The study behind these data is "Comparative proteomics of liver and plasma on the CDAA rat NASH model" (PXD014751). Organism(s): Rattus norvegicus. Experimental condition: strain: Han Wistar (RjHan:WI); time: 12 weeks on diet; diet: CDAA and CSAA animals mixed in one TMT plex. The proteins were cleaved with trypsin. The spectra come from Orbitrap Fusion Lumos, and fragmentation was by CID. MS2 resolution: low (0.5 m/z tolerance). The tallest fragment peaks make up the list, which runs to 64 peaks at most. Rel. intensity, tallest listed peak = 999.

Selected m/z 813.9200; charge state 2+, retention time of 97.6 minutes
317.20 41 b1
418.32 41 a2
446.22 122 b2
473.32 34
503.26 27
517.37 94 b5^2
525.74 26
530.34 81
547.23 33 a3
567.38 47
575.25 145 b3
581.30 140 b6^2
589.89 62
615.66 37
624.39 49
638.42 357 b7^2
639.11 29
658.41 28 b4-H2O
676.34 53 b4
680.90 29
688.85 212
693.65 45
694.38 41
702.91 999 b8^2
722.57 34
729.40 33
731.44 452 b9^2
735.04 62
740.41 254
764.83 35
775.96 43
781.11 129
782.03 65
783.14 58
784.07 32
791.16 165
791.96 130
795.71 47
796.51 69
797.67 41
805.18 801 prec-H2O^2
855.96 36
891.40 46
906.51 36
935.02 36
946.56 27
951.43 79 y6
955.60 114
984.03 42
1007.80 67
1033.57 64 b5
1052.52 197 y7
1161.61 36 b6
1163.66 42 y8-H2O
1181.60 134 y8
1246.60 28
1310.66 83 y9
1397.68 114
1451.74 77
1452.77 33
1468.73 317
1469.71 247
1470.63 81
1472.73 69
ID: (tmt)-SEETK(tmt)QNEGF (99%)
Modifications: a TMT 6/10/11-plex tag on the N-terminus and a TMT 6/10/11-plex tag on K5
Molecular formula: C64[13C]8H113N15[15N]2O25
Precursor error: -3.0 ppm
Intensity explained: 55%
Cleavages seen: 9 of 9
Source protein: Complement C3 (C3, P01026)
Position in protein: 1321-1330
Peptide ends: one end was not made by the enzyme